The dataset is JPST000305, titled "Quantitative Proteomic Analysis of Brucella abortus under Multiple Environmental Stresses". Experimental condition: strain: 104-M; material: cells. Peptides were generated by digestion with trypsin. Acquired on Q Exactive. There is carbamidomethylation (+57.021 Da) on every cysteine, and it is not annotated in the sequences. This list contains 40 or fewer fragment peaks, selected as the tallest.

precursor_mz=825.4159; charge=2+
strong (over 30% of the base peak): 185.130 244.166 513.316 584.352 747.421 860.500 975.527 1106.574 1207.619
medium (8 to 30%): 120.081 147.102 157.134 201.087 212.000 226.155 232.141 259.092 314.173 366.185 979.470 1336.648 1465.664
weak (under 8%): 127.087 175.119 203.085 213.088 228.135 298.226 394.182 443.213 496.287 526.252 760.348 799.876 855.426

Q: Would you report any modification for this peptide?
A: No.

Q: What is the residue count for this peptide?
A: A total of 15 residues.

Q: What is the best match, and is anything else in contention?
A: IAEETMDIYAPLAGR (very strong, 99%)

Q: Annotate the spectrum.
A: a2 at 157.134, y1 at 175.119, b2 at 185.130, int. AE at 201.087, y2 at 232.141, int. EE at 259.092, b3 at 314.173, b4 at 443.213, y5-NH3 at 496.287, y5 at 513.316, b5-H2O at 526.252, y6 at 584.352, y7 at 747.421, y14-NH3(2+) at 760.348, y8 at 860.500, y9 at 975.527, y10 at 1106.574, y11 at 1207.619, y12 at 1336.648

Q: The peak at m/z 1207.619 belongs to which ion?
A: m/z 1207.619 represents y11, namely the last 11 residues (TMDIYAPLAGR), charge 1+.